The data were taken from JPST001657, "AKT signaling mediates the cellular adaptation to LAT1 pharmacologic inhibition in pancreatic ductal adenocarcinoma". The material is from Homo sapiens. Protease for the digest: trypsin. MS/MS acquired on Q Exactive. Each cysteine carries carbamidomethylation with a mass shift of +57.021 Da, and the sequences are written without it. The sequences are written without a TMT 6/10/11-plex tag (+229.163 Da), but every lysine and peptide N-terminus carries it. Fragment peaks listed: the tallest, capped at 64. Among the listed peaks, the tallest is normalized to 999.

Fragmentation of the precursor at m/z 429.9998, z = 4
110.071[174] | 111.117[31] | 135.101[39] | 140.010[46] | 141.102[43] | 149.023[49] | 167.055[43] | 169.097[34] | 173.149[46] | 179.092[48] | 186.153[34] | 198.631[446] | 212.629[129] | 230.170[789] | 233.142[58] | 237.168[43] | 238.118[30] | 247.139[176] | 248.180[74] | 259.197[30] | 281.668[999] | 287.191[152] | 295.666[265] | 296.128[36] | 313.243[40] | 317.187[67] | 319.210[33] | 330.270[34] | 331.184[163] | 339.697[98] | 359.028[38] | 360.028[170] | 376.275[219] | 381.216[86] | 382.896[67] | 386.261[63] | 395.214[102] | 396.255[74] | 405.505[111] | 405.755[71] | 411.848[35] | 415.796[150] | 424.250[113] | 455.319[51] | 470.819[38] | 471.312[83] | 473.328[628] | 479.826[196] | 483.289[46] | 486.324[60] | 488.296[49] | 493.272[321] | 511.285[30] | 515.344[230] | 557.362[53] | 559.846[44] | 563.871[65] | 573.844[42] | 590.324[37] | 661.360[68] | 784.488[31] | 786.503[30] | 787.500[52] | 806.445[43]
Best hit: GHS[Phospho]PAQKPK, probability 0.99
Formula: C65[13C]12H129N17[15N]3O21P | Calculated mass: 1715.9692 Da | Mass error: +0.5 ppm | Explained intensity: 61% | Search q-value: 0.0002 | Organism: Homo sapiens | Measured neutral mass: 1715.970 Da
Interpreted peaks: [(110.071, "Imm-H"), (141.102, "int(PA-28)"), (169.097, "int(PA)"), (212.629, "b2^2"), (230.170, "intact tag"), (237.168, "y2^2"), (247.139, "b3-98^2"), (259.197, "a1"), (287.191, "b1"), (295.666, "b4-98^2"), (296.128, "b3^2"), (331.184, "b5-98^2"), (376.275, "y1"), (395.214, "b6-98^2"), (396.255, "a2"), (405.505, "prec-98^4"), (405.755, "prec-98^4 iso1"), (415.796, "y3^2"), (424.250, "b2"), (455.319, "y2-18"), (471.312, "y4-17^2"), (473.328, "y2"), (479.826, "y4^2"), (486.324, "int(QK)"), (493.272, "b3-98"), (515.344, "y5^2"), (557.362, "int(AQK)"), (563.871, "y6^2"), (573.844, "b7-98^2"), (590.324, "b4-98"), (661.360, "b5-98")]